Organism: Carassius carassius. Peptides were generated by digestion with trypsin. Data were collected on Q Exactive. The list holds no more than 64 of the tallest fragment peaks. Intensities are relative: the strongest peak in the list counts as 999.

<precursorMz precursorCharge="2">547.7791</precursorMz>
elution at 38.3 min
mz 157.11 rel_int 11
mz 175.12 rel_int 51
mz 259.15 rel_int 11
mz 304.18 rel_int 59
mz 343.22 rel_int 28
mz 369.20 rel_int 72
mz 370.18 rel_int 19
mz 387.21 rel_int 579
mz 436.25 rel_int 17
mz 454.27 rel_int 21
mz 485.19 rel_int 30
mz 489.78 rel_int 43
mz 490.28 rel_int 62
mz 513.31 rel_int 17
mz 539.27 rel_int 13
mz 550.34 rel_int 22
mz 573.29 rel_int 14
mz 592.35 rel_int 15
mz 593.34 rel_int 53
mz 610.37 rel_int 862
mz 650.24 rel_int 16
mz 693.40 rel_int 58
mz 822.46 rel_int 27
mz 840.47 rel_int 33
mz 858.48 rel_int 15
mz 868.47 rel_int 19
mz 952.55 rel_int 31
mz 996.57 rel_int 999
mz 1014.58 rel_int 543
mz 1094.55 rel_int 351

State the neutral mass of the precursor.
The calculation (m/z − 1.00728) × 2 returns 1093.544 Da.

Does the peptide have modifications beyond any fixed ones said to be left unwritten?
Yes, it has phosphorylation on T3.

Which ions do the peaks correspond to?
[(175.12, "y1 +R"), (513.31, "y4 +PIQ"), (610.37, "y5 +P"), (304.18, "b2 +RF"), (485.19, "b3 +T[+79.9663]"), (157.11, "y1-H2O"), (593.34, "y5-NH3"), (693.40, "y6-H3PO4"), (840.47, "y7-H3PO4"), (387.21, "b3-H3PO4"), (822.46, "b7-H3PO4"), (539.27, "p-NH3 2+"), (1094.55, "p"), (436.25, "int(PPIQ)")]

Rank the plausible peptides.
RFT[+79.9663]PPIQR
Confidence: 99%
Runners-up: n/a